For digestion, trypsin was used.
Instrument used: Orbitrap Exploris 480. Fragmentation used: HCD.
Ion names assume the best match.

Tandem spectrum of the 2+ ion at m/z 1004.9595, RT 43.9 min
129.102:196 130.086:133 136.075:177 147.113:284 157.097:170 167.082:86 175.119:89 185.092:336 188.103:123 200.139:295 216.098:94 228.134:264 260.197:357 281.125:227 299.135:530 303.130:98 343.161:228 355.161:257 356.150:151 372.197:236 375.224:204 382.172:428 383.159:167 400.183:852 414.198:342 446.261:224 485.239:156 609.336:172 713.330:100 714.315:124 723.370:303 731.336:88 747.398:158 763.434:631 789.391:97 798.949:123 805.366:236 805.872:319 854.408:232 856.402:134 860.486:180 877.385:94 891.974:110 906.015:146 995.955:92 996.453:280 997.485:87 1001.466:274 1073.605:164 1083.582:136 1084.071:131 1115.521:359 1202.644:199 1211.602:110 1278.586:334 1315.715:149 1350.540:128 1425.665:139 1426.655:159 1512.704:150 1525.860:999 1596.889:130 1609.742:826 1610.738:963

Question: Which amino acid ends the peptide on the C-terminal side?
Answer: That is lysine (K).

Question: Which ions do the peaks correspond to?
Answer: 147.113 is y1 +K; 260.197 is y2 +L; 375.224 is y3 +D; 446.261 is y4 +A; 723.370 is y6 +NY; 854.408 is y7 +M; 1115.521 is y9 +NF; 1278.586 is y10 +Y; 1425.665 is y11 +F; 713.330 is y11++; 1609.742 is y13 +PS; 805.366 is y13++; 185.092 is b2 +PS; 299.135 is b3 +N; 400.183 is b4 +T; 731.336 is b7 +PSF; 129.102 is y1-H2O; 130.086 is y1-NH3; 167.082 is b2-H2O; 281.125 is b3-H2O; 382.172 is b4-H2O; 383.159 is b4-NH3; 714.315 is b7-NH3; 157.097 is a2; 995.955 is precursor-H2O++; 996.453 is precursor-NH3++; 188.103 is NT-CO internal; 216.098 is NT internal; 303.130 is SNT internal; 136.075 is Imm-Y; 805.872 is y13++ isotope; 1610.738 is y13 isotope

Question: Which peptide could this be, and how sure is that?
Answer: PSNTPSFYNFMNYADLK (very strong)

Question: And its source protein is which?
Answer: Phytoene desaturase (Celly_0458, F0R9H1, Cellulophaga lytica), residues 194 to 210.

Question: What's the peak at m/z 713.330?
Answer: You are looking at y11++ at m/z 713.330, which corresponds to the last 11 residues (FYNFMNYADLK), charge 2+.

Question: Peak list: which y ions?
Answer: y1, y2, y3, y4, y6, y7, y9, y10, y11 and y13.

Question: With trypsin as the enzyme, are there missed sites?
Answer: There are none.